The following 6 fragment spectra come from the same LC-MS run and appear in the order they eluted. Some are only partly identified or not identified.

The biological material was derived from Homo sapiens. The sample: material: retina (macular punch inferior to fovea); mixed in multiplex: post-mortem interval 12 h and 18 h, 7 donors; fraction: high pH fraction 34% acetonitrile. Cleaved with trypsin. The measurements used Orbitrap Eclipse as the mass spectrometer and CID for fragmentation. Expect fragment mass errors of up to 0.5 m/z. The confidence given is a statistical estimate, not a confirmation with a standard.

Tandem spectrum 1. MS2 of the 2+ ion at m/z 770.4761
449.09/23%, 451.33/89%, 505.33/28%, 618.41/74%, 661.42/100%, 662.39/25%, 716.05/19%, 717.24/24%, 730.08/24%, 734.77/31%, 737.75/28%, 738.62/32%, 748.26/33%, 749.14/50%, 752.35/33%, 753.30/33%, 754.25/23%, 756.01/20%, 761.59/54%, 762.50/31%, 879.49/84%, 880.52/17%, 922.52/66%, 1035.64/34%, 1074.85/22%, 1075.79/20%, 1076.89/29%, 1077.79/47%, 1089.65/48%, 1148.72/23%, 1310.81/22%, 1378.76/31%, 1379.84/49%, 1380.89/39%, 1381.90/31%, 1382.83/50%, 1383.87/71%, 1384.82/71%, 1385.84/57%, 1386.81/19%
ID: [TMTpro]-SLLC[Carbamidomethyl]TPIK[TMTpro] [99%]
Modifications: a TMTpro tag on the N-terminus, carbamidomethylation on C4 and a TMTpro tag on K8; Mass error: +1.6 ppm; Measured neutral mass: 1538.938 Da
Labelled peaks: y1+ = 451.33; b2+ = 505.33; b3+ = 618.41; y3+ = 661.42; y3+ 13C = 662.39; prec-H2O++ = 761.59; y4+ = 762.50; b5+ = 879.49; b5+ 13C = 880.52; y5+ = 922.52; y6+ = 1035.64; b7+ = 1089.65; y7+ = 1148.72

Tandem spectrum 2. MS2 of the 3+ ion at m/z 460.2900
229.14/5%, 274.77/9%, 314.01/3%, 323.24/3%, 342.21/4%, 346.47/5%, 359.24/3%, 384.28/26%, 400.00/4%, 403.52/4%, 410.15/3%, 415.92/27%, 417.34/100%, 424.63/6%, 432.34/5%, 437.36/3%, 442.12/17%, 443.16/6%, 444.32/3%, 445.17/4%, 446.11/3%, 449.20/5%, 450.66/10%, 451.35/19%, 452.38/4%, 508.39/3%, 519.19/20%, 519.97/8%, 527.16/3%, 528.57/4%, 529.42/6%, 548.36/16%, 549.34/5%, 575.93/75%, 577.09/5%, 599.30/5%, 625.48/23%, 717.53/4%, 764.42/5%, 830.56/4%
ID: [TMTpro]-NELGLPK[TMTpro] [45%]; else [TMTpro]-NEIGLPK[TMTpro] [45%]
Measured neutral mass: 1377.848 Da
Labelled peaks for the first candidate: y2++ or b2++ = 274.77; y1+ = 451.35; y1+ 13C = 452.38; y2+ or b2+ = 548.36

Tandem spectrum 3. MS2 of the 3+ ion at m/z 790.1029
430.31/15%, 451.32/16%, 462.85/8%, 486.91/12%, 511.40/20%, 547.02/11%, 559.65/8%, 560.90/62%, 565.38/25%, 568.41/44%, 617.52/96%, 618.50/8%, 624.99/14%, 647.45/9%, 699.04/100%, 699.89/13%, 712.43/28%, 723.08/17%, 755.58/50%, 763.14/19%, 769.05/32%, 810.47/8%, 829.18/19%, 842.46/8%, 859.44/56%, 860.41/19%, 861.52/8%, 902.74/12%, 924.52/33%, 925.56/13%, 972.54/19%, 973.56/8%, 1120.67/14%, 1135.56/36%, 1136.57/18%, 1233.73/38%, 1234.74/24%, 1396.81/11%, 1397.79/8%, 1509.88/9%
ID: [TMTpro]-SAAIYNPVIYIM[Oxidation]M[Oxidation]NK[TMTpro] [99%]
Modifications: a TMTpro tag on the N-terminus, oxidation on M12, oxidation on M13 and a TMTpro tag on K15; Mass error: +1.7 ppm; Measured neutral mass: 2367.287 Da
Labelled peaks: y4++ = 430.31; y1+ = 451.32; b6++ = 462.85; y5++ = 486.91; b7++ = 511.40; b8++ = 560.90; y2+ = 565.38; y6++ = 568.41; b9++ = 617.52; y7++ = 624.99; b4+ = 647.45; b10++ = 699.04; y3+ = 712.43; y9++ = 723.08; b11++ = 755.58; b5+ = 810.47; b12++ = 829.18; y4-NH3+ = 842.46; y4+ = 859.44; y4+ 13C = 860.41; b13++ = 902.74; b6+ = 924.52; b6+ 13C = 925.56; y5+ = 972.54; y5+ 13C = 973.56; b8+ = 1120.67; y6+ = 1135.56; y6+ 13C = 1136.57; b9+ = 1233.73; b9+ 13C = 1234.74; b10+ = 1396.81; b10+ 13C = 1397.79; b11+ = 1509.88

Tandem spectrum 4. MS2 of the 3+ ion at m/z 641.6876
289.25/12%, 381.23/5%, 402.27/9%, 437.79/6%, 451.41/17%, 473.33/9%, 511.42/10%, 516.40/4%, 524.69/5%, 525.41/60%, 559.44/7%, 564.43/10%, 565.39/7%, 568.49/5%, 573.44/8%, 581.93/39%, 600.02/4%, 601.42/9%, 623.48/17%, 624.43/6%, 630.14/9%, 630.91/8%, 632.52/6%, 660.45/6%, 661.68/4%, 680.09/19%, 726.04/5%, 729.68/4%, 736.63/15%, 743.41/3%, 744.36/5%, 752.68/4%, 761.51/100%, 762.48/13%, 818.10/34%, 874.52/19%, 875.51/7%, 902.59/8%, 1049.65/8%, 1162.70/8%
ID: [TMTpro]-LLEAGNFIC[Carbamidomethyl]QALNR [99%]
Modifications: a TMTpro tag on the N-terminus and carbamidomethylation on C9; Mass error: +2.1 ppm; Measured neutral mass: 1922.041 Da
Labelled peaks: y2+ = 289.25; y6++ = 381.23; y3+ = 402.27; y7++ = 437.79; y4+ = 473.33; y8++ = 511.42; b7-H2O++ = 516.40; b7++ = 525.41; y9++ = 568.49; b8++ = 581.93; y5+ = 601.42; b3+ = 660.45; b10++ = 726.04; y6-H2O+ = 743.41; b11-H2O++ = 752.68; y6+ or b11++ = 761.51; b12++ = 818.10; y7+ = 874.52; y7+ 13C = 875.51; b6+ = 902.59; b7+ = 1049.65; b8+ = 1162.70

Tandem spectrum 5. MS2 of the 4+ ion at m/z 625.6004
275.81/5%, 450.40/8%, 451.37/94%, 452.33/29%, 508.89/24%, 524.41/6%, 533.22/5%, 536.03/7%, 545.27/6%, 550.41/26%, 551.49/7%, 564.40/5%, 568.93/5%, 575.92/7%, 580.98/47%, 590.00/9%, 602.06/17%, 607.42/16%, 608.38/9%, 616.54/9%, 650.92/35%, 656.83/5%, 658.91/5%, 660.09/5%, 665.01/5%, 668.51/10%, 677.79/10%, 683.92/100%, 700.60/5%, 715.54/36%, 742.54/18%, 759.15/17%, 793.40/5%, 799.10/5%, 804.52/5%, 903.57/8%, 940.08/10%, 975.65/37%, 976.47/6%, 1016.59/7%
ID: [TMTpro]-ELVTGVLWNLSSC[Carbamidomethyl]DAVK[TMTpro] [90%]
Modifications: a TMTpro tag on the N-terminus, carbamidomethylation on C13 and a TMTpro tag on K17; Mass error: +1.0 ppm; Measured neutral mass: 2498.372 Da
Labelled peaks: y2++ = 275.81; y1+ = 451.37; y1+ 13C = 452.33; b7++ = 508.89; y7++ = 536.03; y2+ = 550.41; y2+ 13C = 551.49; b8++ = 602.06; b9++ = 658.91; b10++ = 715.54; y10++ = 742.54; b11++ = 759.15; y11++ = 799.10; b5+ = 804.52; b6+ = 903.57; b14++ = 940.08; b15++ = 975.65; b7+ = 1016.59

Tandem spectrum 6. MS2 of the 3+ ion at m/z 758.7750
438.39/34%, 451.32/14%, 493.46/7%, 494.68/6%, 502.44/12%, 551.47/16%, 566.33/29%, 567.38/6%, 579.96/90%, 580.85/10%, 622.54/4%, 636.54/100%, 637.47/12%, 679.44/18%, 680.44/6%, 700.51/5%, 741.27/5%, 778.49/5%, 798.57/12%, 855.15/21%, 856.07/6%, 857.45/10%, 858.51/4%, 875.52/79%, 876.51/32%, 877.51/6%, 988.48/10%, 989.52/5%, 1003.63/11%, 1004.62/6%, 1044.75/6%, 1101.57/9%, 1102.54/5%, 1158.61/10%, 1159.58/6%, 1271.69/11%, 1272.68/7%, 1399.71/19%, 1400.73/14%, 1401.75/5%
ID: [TMTpro]-YEFLMLGIQPVIDK[TMTpro] [99%]
Modifications: a TMTpro tag on the N-terminus and a TMTpro tag on K14; Mass error: +1.8 ppm; Measured neutral mass: 2273.303 Da
Labelled peaks: y5++ = 438.39; y1+ = 451.32; y6++ = 502.44; b6++ = 551.47; y2+ = 566.33; y2+ 13C = 567.38; b7++ = 579.96; b8++ = 636.54; y3+ = 679.44; y3+ 13C = 680.44; y4+ = 778.49; b11++ = 798.57; b12++ = 855.15; b4+ = 857.45; y5+ = 875.52; y5+ 13C = 876.51; b5+ = 988.48; b5+ 13C = 989.52; y6+ = 1003.63; y6+ 13C = 1004.62; b6+ = 1101.57; b6+ 13C = 1102.54; b7+ = 1158.61; b7+ 13C = 1159.58; b8+ = 1271.69; b8+ 13C = 1272.68; b9+ = 1399.71; b9+ 13C = 1400.73